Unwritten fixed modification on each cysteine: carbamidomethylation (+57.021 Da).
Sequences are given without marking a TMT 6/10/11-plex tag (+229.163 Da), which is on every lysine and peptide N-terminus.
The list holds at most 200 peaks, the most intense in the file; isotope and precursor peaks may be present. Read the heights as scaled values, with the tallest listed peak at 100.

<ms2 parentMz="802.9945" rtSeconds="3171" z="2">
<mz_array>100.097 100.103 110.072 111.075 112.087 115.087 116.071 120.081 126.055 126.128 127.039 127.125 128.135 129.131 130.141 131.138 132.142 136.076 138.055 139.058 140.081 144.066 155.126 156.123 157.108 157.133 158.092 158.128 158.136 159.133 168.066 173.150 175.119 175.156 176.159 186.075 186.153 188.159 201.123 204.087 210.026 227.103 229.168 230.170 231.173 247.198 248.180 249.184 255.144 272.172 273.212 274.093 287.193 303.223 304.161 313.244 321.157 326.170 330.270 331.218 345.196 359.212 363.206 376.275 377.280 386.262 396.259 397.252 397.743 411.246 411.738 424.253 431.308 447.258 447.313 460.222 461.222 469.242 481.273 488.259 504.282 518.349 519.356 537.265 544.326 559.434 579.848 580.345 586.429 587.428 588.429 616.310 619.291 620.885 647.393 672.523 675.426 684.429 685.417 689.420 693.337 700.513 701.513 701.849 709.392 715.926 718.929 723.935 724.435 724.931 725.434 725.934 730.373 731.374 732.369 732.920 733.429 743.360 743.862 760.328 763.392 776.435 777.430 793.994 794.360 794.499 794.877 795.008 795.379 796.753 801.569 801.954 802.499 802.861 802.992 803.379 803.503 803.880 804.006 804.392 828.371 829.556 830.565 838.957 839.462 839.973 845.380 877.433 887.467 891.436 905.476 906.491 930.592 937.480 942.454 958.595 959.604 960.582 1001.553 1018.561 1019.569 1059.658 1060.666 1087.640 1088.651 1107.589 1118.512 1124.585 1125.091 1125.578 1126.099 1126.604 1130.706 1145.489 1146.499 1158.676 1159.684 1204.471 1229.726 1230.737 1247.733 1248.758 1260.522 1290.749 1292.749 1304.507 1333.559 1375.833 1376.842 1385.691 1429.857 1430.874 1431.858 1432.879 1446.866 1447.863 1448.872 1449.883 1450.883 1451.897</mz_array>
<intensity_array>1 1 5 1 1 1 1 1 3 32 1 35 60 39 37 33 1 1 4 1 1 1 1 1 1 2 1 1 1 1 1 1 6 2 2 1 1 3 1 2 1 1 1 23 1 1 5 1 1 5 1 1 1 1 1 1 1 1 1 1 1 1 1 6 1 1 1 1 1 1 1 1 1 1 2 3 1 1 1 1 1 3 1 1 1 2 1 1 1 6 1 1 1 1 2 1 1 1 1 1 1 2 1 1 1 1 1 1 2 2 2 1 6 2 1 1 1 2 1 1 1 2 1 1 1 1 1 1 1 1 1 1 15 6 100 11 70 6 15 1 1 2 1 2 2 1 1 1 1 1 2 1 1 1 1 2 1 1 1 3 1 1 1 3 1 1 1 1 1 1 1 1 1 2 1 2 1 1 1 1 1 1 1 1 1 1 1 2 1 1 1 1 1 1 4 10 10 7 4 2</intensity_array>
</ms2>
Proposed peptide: KIEEEAAK
ID confidence: 0.99
Mods: only the fixed ones
Formula: C63[13C]12H128N13[15N]3O21
Theoretical neutral mass: 1603.9754 Da
Precursor mass error: -0.6 ppm
Intensity explained: 57%
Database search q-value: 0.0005
Residues the ladder does not order: none
Fragment matches:
126.128	tag reporter
127.125	tag reporter
128.135	tag reporter
129.131	tag reporter
130.141	tag reporter
131.138	tag reporter
132.142	tag reporter M+1
230.170	whole tag
231.173	whole tag M+1
376.275	y1
377.280	y1 M+1
447.313	y2
518.349	y3
519.356	y3 M+1
544.326	b5²⁺
559.434	a1
579.848	b6²⁺
580.345	b6²⁺ M+1
587.428	b1
588.429	b1 M+1
647.393	y4
672.523	a2
700.513	b2
701.513	b2 M+1
776.435	y5
793.994	precursor-H2O²⁺
794.499	precursor-H2O²⁺ M+1
802.992	precursor²⁺
829.556	b3
830.565	b3 M+1
887.467	y6-H2O
905.476	y6
958.595	b4
959.604	b4 M+1
1018.561	y7
1019.569	y7 M+1
1087.640	b5
1088.651	b5 M+1
1158.676	b6
1159.684	b6 M+1
Probably mixed in: DDGGGEPESMEPR [z=2] - y1 175.119, y2 272.172, b2 460.222, y5 619.291, b6 760.328, y7 845.380, y11 1145.489, y12 1260.522

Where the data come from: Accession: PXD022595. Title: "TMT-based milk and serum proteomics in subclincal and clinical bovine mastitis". Sample from Bos taurus. Recorded for this sample: material: serum. Digestion: trypsin. Instrument = Q Exactive.